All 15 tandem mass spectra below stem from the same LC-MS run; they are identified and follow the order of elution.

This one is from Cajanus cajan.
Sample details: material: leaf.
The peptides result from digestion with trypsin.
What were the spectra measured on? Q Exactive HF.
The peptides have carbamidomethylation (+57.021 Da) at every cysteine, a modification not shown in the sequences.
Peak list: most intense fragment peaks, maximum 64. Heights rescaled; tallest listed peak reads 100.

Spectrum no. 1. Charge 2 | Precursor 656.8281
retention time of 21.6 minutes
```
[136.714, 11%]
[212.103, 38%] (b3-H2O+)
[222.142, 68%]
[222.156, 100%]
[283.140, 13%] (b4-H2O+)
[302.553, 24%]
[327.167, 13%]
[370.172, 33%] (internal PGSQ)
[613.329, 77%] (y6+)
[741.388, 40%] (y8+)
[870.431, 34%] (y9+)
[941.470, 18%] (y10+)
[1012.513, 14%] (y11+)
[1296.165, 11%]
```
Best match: ATGAAAEGAPGSQPK (highly likely, 90%)

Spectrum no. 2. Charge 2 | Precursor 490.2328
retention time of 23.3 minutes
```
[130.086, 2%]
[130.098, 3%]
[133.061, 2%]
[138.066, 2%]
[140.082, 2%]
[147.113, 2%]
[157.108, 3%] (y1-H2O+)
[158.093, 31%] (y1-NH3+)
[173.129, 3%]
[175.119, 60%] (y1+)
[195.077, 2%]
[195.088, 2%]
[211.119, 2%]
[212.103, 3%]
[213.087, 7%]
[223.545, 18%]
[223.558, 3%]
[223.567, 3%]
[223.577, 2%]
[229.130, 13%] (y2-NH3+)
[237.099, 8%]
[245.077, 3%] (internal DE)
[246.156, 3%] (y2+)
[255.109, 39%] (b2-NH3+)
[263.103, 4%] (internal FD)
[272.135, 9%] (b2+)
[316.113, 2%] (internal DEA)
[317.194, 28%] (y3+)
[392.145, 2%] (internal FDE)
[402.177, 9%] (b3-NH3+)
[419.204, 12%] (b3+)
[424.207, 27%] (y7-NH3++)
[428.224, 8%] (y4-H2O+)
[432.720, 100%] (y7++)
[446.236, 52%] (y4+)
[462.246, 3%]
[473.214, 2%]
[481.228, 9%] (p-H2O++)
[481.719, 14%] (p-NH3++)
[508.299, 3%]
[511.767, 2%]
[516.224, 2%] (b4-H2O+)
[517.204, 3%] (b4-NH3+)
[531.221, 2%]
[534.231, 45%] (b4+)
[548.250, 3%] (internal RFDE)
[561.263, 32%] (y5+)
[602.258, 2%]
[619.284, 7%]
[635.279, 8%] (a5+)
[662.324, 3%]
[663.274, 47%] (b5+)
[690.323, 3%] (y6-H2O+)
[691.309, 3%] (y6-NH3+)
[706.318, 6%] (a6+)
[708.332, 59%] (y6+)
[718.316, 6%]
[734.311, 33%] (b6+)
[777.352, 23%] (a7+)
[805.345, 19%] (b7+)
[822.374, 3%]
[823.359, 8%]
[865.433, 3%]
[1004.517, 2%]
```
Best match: DRFDEAAR (almost certain, 99%)

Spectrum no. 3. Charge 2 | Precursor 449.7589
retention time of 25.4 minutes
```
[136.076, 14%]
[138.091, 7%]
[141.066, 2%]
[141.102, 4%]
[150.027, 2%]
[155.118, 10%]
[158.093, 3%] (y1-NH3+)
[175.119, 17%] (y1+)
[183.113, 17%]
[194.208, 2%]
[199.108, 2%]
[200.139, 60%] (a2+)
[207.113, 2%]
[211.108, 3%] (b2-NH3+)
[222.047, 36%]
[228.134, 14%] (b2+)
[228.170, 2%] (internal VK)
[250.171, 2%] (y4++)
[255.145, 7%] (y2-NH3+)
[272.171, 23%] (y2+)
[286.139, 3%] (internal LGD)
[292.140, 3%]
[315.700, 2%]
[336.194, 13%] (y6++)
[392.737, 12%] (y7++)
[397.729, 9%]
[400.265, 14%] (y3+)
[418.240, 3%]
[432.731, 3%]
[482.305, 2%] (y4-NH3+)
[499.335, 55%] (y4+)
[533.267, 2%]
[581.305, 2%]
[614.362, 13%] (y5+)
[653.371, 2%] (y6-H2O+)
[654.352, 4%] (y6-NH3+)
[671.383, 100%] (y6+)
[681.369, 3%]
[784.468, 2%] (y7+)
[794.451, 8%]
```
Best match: NLGDVKPR (almost certain, 99%)

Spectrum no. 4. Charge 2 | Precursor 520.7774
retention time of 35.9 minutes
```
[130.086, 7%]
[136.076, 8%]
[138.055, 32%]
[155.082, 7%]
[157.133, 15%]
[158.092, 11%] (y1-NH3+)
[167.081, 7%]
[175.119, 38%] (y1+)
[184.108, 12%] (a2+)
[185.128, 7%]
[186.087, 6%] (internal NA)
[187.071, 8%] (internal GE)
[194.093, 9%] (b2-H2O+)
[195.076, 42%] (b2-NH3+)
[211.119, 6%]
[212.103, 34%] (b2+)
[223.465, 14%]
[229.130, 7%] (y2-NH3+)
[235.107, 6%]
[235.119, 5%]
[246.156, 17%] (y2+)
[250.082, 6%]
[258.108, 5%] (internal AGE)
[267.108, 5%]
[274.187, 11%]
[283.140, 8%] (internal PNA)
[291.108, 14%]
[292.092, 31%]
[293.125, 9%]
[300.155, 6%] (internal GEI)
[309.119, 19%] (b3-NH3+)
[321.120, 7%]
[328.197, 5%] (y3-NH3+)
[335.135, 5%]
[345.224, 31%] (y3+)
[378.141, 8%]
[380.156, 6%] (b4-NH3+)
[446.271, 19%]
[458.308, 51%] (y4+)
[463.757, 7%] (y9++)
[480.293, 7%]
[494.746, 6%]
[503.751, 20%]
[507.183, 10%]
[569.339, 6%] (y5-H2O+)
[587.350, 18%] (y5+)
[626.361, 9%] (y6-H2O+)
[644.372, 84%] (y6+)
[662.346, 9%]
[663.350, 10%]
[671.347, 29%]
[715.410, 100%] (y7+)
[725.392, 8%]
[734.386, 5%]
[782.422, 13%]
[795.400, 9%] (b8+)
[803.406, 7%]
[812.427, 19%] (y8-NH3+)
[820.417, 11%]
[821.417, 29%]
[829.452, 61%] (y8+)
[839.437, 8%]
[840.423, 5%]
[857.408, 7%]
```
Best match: NPNAGEIVAR (almost certain, 99%)

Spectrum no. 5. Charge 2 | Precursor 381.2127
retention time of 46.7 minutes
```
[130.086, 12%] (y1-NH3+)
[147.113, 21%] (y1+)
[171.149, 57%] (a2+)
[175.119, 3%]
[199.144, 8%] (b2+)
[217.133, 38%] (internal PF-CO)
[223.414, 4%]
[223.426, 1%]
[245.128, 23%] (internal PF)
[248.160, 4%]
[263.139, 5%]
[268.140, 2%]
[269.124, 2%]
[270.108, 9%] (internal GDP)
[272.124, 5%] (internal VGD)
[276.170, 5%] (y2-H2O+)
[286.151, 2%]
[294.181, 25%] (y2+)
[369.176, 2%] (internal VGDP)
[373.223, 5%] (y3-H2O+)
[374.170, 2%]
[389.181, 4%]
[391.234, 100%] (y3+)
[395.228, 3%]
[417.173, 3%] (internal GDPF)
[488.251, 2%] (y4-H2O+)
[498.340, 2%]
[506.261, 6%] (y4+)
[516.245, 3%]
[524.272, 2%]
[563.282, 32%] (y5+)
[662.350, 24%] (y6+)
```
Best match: VVGDPFK (almost certain, 99%)

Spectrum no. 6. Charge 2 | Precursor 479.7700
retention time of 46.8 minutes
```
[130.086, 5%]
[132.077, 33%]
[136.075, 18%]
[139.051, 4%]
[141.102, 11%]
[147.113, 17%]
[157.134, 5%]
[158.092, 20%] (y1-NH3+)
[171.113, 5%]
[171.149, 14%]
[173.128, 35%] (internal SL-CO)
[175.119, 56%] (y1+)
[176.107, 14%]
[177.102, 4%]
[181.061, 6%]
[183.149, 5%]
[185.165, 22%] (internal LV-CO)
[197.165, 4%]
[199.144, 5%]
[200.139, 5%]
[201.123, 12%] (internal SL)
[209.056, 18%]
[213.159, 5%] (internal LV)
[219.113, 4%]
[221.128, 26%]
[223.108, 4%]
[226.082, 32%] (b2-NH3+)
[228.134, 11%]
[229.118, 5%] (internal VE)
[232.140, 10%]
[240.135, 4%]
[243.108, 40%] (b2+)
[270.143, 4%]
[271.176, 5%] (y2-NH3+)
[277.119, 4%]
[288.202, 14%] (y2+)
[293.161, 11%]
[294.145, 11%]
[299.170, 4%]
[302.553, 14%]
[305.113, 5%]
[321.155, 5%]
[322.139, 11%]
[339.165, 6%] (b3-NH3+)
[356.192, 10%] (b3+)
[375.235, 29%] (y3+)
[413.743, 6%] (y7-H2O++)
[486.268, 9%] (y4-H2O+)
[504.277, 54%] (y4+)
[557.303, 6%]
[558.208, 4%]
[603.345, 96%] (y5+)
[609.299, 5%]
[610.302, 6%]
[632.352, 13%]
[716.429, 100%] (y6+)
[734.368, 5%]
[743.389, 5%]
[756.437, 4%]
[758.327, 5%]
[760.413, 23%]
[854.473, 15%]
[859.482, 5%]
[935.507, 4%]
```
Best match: NQLVESLR (almost certain, 99%)

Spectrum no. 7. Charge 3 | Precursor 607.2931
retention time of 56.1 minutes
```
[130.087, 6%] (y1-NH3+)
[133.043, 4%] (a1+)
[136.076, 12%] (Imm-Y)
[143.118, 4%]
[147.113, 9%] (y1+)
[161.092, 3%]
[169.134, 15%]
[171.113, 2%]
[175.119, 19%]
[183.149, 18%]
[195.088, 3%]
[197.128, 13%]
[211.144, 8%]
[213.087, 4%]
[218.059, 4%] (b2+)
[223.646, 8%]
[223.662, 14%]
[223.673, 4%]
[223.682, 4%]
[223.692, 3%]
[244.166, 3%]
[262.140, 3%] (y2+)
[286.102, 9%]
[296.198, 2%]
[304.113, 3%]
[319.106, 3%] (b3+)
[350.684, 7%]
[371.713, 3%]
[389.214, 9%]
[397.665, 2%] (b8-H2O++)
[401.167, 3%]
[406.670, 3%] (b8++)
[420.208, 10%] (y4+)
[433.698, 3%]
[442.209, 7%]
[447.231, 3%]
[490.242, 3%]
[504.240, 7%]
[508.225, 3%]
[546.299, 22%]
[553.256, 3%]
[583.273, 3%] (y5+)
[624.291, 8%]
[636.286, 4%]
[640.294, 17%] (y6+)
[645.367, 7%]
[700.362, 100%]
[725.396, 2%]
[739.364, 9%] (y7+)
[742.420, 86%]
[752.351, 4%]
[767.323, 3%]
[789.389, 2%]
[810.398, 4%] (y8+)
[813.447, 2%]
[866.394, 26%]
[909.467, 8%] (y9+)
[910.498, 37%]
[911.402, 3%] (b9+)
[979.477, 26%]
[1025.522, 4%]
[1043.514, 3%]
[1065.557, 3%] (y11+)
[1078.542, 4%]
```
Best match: CGTALDHGVVAVGYGTDK (almost certain, 99%)
Further peaks fit a co-eluting peptide: TSDPIPVDVDR [z=2] - y1+ 175.119, b3+ 304.113, y3+ 389.214, b4+ 401.167, y4+ 504.240, y6+ 700.362, y7+ 813.447, y8+ 910.498, y9+ 1025.522

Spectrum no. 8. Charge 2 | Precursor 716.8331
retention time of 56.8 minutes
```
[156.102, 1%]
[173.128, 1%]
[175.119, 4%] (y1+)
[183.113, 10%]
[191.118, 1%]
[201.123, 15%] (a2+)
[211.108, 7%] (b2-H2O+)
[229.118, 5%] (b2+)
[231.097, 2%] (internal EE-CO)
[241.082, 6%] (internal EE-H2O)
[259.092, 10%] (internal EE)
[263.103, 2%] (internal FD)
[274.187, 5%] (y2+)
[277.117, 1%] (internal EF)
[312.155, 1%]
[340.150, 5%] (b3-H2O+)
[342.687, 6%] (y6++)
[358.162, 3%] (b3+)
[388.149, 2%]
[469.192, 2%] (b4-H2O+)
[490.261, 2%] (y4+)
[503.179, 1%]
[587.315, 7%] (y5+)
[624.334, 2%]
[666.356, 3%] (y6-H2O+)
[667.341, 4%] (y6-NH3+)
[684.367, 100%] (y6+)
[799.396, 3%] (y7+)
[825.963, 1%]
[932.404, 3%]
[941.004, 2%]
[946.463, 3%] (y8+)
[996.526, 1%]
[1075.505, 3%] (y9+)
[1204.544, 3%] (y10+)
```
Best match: EVEEFDPPSEVR (almost certain, 99%)

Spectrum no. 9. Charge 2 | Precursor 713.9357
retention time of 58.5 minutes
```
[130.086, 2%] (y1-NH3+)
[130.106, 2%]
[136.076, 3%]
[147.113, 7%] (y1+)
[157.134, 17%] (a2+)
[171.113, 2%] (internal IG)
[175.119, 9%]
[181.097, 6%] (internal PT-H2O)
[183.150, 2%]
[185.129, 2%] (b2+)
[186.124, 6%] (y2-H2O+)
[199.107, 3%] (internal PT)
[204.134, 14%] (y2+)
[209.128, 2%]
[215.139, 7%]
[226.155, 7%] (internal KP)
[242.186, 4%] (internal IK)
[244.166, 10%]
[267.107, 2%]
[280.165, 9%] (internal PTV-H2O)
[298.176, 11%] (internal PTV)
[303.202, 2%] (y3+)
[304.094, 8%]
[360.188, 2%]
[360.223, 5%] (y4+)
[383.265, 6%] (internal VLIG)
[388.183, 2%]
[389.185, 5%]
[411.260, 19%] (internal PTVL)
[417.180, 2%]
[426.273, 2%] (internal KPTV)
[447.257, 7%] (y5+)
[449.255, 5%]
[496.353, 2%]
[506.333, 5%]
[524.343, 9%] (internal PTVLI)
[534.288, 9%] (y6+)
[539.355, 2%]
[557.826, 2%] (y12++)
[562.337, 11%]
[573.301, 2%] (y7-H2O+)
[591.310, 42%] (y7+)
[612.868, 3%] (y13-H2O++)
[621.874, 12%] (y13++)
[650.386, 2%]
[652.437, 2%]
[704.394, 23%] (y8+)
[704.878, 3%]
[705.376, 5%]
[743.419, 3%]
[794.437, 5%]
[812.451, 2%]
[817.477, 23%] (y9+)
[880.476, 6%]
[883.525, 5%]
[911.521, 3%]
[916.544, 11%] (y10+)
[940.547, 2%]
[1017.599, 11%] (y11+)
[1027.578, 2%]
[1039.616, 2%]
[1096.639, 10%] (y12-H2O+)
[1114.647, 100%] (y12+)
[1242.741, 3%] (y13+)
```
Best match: AIKPTVLIGSSGVGK (almost certain, 99%)

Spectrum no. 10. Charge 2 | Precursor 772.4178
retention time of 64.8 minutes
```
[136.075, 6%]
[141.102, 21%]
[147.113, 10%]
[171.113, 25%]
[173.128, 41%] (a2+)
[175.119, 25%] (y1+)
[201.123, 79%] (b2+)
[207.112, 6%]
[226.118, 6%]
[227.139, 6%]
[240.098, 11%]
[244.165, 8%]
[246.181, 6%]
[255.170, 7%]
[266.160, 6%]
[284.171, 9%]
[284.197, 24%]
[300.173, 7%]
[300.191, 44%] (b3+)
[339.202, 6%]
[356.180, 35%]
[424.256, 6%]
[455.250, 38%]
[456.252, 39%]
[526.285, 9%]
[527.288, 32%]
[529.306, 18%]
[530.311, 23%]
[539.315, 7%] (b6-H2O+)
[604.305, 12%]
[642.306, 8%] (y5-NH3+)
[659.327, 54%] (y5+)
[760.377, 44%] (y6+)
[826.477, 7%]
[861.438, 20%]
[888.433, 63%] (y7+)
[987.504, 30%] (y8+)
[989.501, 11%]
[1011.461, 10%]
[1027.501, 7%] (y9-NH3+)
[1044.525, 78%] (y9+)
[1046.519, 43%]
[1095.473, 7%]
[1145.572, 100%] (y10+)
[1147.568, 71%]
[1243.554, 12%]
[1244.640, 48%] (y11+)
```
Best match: SLVVTGVQTPNCIR (almost certain, 99%)

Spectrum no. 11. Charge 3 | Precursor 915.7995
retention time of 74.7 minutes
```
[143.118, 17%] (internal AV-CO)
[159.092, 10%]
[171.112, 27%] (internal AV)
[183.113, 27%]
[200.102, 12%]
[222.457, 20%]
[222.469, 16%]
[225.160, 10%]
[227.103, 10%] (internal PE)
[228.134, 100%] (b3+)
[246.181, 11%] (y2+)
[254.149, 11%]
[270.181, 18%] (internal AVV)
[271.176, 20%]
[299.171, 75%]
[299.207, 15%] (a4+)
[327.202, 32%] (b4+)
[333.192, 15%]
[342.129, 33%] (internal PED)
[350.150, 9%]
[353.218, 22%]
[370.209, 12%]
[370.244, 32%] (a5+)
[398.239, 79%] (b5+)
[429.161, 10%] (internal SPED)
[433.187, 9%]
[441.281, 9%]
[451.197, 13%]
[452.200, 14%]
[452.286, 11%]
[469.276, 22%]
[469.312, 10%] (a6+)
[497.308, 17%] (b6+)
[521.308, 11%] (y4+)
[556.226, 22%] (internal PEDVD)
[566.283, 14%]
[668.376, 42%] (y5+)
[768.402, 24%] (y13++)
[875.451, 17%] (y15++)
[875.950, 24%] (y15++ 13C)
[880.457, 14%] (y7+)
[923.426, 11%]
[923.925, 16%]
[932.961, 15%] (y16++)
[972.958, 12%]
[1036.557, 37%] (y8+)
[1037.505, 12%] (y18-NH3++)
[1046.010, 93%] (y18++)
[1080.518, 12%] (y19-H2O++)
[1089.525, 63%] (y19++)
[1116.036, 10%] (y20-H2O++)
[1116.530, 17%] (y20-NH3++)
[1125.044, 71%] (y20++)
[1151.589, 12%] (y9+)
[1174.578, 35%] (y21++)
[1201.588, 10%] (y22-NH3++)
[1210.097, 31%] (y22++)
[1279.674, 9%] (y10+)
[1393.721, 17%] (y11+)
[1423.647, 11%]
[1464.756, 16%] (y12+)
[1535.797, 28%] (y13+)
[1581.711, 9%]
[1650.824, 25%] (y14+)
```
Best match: GAVVAVASPEDVDAANKDRPDFFQVK (almost certain, 99%)

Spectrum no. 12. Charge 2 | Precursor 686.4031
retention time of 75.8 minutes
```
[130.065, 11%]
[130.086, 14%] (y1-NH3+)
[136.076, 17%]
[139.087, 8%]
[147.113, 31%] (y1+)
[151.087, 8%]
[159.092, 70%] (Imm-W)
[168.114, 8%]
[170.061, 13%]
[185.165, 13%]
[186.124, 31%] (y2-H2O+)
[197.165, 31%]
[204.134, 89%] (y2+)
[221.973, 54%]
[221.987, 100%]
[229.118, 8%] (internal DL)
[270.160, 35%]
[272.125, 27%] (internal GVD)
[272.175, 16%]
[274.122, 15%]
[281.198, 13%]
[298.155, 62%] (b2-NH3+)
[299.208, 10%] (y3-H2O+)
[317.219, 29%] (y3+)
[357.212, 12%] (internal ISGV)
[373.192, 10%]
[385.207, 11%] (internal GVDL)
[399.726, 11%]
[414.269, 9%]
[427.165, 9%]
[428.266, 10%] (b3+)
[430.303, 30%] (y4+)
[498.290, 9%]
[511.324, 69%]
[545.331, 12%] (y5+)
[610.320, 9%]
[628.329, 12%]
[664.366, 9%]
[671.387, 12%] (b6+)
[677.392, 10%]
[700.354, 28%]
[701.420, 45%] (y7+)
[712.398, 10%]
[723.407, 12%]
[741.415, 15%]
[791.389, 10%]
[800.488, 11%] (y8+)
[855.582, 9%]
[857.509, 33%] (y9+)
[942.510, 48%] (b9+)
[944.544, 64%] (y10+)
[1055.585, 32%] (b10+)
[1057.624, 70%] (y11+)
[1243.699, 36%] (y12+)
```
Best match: KWISGVGVDLIGK (almost certain, 99%)

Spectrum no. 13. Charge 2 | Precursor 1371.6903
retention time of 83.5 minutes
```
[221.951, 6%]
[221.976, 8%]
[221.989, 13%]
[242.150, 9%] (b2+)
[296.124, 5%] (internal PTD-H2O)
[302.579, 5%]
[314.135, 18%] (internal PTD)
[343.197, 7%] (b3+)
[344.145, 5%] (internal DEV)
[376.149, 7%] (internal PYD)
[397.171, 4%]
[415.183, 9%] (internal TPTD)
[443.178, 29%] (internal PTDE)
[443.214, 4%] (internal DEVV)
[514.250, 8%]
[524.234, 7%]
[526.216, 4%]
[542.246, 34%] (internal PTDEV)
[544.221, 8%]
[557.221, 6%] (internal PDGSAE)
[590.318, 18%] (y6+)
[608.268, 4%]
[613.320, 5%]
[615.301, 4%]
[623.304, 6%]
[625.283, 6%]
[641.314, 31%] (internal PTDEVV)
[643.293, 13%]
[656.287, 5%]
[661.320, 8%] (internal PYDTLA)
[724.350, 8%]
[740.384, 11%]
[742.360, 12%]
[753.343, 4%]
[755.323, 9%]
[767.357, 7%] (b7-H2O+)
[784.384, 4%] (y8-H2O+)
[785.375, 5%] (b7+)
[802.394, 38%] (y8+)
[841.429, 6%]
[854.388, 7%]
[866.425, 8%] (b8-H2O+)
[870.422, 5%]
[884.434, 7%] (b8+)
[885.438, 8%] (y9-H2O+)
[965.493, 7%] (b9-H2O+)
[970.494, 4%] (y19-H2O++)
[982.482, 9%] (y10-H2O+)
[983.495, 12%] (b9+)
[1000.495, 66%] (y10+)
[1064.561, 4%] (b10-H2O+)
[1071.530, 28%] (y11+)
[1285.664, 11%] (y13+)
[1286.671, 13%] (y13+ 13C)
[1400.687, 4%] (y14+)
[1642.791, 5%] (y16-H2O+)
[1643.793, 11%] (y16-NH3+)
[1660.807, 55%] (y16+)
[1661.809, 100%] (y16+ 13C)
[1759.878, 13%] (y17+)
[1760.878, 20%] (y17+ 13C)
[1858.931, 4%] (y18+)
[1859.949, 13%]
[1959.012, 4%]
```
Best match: IQTPTDEVVVPYDTLAPTPDGSAEVK (highly likely, 90%)

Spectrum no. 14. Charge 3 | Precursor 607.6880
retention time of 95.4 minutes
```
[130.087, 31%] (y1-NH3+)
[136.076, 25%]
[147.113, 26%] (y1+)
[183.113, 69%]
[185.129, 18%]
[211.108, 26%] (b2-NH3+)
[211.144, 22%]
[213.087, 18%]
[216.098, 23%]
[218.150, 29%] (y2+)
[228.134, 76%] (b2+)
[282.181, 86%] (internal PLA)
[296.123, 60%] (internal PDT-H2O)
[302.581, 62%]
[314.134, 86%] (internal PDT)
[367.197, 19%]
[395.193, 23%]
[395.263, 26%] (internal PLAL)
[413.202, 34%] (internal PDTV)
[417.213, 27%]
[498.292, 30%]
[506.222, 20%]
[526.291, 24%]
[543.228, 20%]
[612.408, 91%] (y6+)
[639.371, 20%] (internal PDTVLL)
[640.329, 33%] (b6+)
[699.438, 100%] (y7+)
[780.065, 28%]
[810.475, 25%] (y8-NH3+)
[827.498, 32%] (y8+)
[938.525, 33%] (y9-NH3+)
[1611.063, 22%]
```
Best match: LNPDTVLLQQSPLALAK (highly likely, 90%)

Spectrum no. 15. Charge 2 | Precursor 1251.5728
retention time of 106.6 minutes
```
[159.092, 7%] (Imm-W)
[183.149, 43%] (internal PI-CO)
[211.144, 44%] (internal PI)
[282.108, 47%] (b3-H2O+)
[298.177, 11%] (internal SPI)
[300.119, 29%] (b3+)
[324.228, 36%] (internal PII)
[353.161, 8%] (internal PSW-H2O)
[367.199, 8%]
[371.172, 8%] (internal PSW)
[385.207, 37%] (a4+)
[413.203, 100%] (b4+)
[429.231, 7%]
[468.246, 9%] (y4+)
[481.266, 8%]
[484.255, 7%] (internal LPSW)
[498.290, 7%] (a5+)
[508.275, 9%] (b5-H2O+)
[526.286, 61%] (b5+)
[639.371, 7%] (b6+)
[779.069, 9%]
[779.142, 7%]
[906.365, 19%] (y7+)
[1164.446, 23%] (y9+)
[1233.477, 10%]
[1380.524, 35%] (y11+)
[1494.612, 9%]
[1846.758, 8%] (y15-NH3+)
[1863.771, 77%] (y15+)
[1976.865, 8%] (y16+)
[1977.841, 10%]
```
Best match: DSPIILPSWLSEEECDYYASK (highly likely, 90%)